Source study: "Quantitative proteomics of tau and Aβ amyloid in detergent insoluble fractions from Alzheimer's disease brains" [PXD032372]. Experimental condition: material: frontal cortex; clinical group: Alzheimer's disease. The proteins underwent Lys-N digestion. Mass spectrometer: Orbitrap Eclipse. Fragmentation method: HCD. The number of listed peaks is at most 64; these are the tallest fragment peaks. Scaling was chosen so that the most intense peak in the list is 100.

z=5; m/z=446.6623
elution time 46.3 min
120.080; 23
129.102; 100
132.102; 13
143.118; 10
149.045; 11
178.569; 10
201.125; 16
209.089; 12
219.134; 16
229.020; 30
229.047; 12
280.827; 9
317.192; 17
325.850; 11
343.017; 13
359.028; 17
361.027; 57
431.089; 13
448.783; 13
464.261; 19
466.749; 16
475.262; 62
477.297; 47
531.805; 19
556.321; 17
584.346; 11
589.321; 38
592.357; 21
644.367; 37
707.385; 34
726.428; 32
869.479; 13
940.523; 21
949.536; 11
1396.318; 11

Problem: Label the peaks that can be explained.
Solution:
475.262 y8^2+
477.297 b10^2+
589.321 y10^2+
644.367 y18^3+
707.385 y6
120.080 immonium F
592.357 y5
531.805 y9^2+
464.261 y4
317.192 y3
466.749 y8-NH3^2+
448.783 b9^2+
584.346 b12^2+
949.536 y8

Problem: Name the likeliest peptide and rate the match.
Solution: KVAGASRIIGVDINKDKFARA
Estimated probability: 0.99